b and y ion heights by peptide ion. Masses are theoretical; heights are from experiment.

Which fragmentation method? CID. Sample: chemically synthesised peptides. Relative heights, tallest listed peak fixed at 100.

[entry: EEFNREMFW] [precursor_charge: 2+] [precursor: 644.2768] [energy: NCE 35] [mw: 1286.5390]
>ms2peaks
<1083.456, 100> = b8
<352.166, 88> = y2
<936.388, 70> = b7
<205.097, 43> = y1
<542.232, 28> = b8(2+)
<1029.461, 16> = y7
<805.348, 12> = b6
<612.249, 11> = y4
<882.393, 10> = y6
<676.305, 9> = b5
<483.206, 8> = y3
<768.350, 7> = y5
<515.234, 6> = y7(2+)
<259.092, 4> = b2
<520.204, 2> = b4
<468.698, 2> = b7(2+)
<406.161, 2> = b3
<579.755, 1> = y8(2+)
<403.177, 1> = b6(2+)
<1158.504, 1> = y8
<441.700, 1> = y6(2+)

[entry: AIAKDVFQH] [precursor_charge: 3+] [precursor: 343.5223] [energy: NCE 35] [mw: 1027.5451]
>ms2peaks
<422.719, 100> = y7(2+)
<185.128, 7> = b2
<479.261, 4> = y8(2+)
<431.204, 2> = y3
<645.299, 1> = y5
<387.201, 1> = y6(2+)
<156.077, 1> = y1
<216.106, 1> = y3(2+)
<598.356, 1> = b6
<284.135, 1> = y2
<299.682, 1> = b6(2+)
<530.272, 1> = y4
<373.216, 1> = b7(2+)
<499.287, 1> = b5
<256.166, 1> = b3
<323.153, 1> = y5(2+)
<250.147, 1> = b5(2+)
<384.261, 1> = b4
<437.245, 1> = b8(2+)
<745.424, 1> = b7

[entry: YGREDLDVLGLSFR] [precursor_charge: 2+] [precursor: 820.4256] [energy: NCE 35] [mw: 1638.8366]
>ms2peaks
<791.477, 100> = y7
<849.374, 68> = b7
<1019.588, 46> = y9
<621.263, 45> = b5
<906.504, 14> = y8
<692.409, 13> = y6
<579.325, 11> = y5
<1263.658, 9> = y11
<1231.632, 8> = b11
<1465.732, 8> = b13
<1134.615, 8> = y10
<1061.526, 8> = b9
<1118.548, 7> = b10
<948.442, 7> = b8
<734.347, 7> = b6
<409.219, 5> = y3
<377.193, 5> = b3
<710.383, 4> = y12(2+)
<506.236, 4> = b4
<1318.664, 3> = b12
<522.303, 3> = y4
<738.894, 3> = y13(2+)
<632.333, 2> = y11(2+)
<616.320, 2> = b11(2+)
<559.777, 2> = b10(2+)
<531.267, 1> = b9(2+)
<659.836, 1> = b12(2+)
<510.298, 1> = y9(2+)
<733.370, 1> = b13(2+)
<322.187, 1> = y2
<474.725, 1> = b8(2+)
<425.190, 1> = b7(2+)
<1419.759, 1> = y12
<396.242, 1> = y7(2+)
<1476.781, 1> = y13

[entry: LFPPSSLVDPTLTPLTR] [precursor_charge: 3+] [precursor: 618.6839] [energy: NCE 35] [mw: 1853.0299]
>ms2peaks
<797.446, 100> = y15(2+)
<587.351, 20> = y5
<486.303, 17> = y4
<449.771, 14> = y8(2+)
<261.160, 9> = b2
<507.285, 9> = y9(2+)
<956.509, 6> = b9
<748.920, 5> = y14(2+)
<841.482, 5> = b8
<898.536, 5> = y8
<742.413, 4> = b7
<700.393, 4> = y13(2+)
<700.435, 4> = y6
<243.655, 3> = y4(2+)
<542.297, 3> = b5
<801.483, 3> = y7
<294.179, 2> = y5(2+)
<455.265, 2> = b4
<870.980, 2> = y16(2+)
<358.213, 2> = b3
<1013.563, 1> = y9
<389.251, 1> = y3
<276.167, 1> = y2
<175.119, 1> = y1
<629.329, 1> = b6
<401.245, 1> = y7(2+)
<1154.609, 1> = b11
<613.361, 1> = y11(2+)
<195.129, 1> = y3(2+)
<1112.631, 1> = y10
<1267.693, 1> = b12

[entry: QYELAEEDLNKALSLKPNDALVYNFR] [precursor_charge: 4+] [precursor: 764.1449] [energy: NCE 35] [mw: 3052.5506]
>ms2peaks
<599.294, 100> = y4
<840.775, 77> = y22(3+)
<698.362, 64> = y5
<921.484, 62> = y24(3+)
<817.096, 44> = y21(3+)
<860.973, 37> = y15(2+)
<825.454, 35> = y14(2+)
<1122.063, 27> = b20(2+)
<819.095, 25> = b22(3+)
<692.725, 25> = y18(3+)
<811.446, 25> = y6
<878.469, 24> = y23(3+)
<1178.605, 21> = b21(2+)
<731.067, 20> = y19(3+)
<604.807, 20> = y10(2+)
<605.293, 20> = b5
<786.073, 18> = b21(3+)
<725.396, 16> = y12(2+)
<774.081, 16> = y20(3+)
<960.487, 15> = b25(3+)
<1208.606, 13> = y10
<436.230, 13> = y3
<655.030, 12> = y17(3+)
<882.483, 11> = y7
<349.685, 10> = y5(2+)
<617.016, 8> = y16(3+)
<925.020, 7> = y16(2+)
<734.336, 6> = b6
<802.894, 6> = b14(2+)
<702.836, 6> = b12(2+)
<768.912, 6> = y13(2+)
<859.436, 6> = b15(2+)
<863.378, 5> = b7
<406.227, 5> = y6(2+)
<923.483, 4> = b16(2+)
<668.854, 4> = y11(2+)
<686.357, 3> = b18(3+)
<724.699, 3> = b19(3+)
<997.510, 3> = y8
<975.838, 3> = y25(3+)
<667.317, 3> = b11(2+)
<911.464, 3> = b24(3+)
<1038.584, 3> = y18(2+)
<978.405, 3> = b8
<1096.097, 2> = y19(2+)
<292.129, 2> = b2
<322.187, 2> = y2
<534.256, 2> = b4
<421.172, 2> = b3
<1205.532, 2> = b10
<1228.139, 2> = b22(2+)
<300.150, 2> = y4(2+)
<1086.545, 2> = b19(2+)
<1717.864, 1> = b15
<1111.553, 1> = y9
<1160.618, 1> = y20(2+)
<556.280, 1> = y9(2+)
<512.944, 1> = y13(3+)
<499.259, 1> = y8(2+)
<574.318, 1> = y15(3+)
<1091.489, 1> = b9
<1317.200, 1> = y23(2+)
<1336.701, 1> = y11
<1517.748, 1> = b13
<615.991, 1> = b16(3+)
<1381.722, 1> = y24(2+)
<1333.627, 1> = b11
<1260.658, 1> = y22(2+)
<446.238, 1> = y11(3+)
<1604.780, 1> = b14
<1404.664, 1> = b12
<1309.671, 1> = b23(2+)
<759.378, 1> = b13(2+)
<218.619, 1> = y3(2+)
<1440.227, 1> = b25(2+)
<1720.938, 1> = y15

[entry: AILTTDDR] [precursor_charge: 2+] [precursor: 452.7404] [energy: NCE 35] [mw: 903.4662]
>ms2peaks
<720.352, 100> = y6
<607.268, 53> = y5
<185.128, 34> = b2
<298.213, 22> = b3
<360.680, 20> = y6(2+)
<506.221, 19> = y4
<399.260, 18> = b4
<405.173, 8> = y3
<290.146, 6> = y2
<615.335, 3> = b6
<500.308, 3> = b5
<417.222, 2> = y7(2+)
<175.119, 1> = y1
<730.362, 1> = b7
<833.436, 1> = y7
<304.138, 1> = y5(2+)

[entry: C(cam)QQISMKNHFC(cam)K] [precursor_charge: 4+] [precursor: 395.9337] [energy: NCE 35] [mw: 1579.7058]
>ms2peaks
<526.244, 100> = y8(2+)
<425.530, 40> = b10(3+)
<482.728, 38> = y7(2+)
<417.155, 29> = b3
<417.208, 29> = y6(2+)
<376.508, 27> = b9(3+)
<351.165, 24> = y8(3+)
<454.212, 23> = y3
<478.874, 20> = b11(3+)
<388.860, 16> = y9(3+)
<289.096, 14> = b2
<530.239, 11> = b4
<474.232, 10> = y11(3+)
<307.143, 9> = y2
<582.786, 8> = y9(2+)
<431.546, 7> = y10(3+)
<227.610, 6> = y3(2+)
<353.160, 4> = y5(2+)
<564.258, 4> = b9(2+)
<296.139, 3> = y4(2+)
<322.155, 3> = y7(3+)
<705.314, 3> = y5
<591.271, 3> = y4
<147.113, 2> = y1
<646.816, 2> = y10(2+)
<637.792, 1> = b10(2+)
<197.762, 1> = y4(3+)
<278.474, 1> = y6(3+)
<833.409, 1> = y6
<617.271, 1> = b5
<748.312, 1> = b6
<154.075, 1> = y2(2+)
<876.407, 1> = b7

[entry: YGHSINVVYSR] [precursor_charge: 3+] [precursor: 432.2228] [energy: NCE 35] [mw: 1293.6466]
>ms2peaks
<425.214, 100> = y3
<524.283, 41> = y4
<386.193, 36> = b7(2+)
<771.378, 31> = b7
<262.645, 14> = y4(2+)
<672.310, 9> = b6
<262.151, 9> = y2
<623.351, 6> = y5
<336.659, 4> = b6(2+)
<312.179, 3> = y5(2+)
<517.259, 3> = b9(2+)
<213.111, 2> = y3(2+)
<369.201, 2> = y6(2+)
<558.267, 2> = b5
<870.447, 2> = b8
<358.151, 1> = b3
<560.775, 1> = b10(2+)
<737.394, 1> = y6
<469.259, 1> = y8(2+)
<175.119, 1> = y1
<445.183, 1> = b4
<566.299, 1> = y10(2+)
<223.095, 1> = b4(2+)
<279.637, 1> = b5(2+)
<221.092, 1> = b2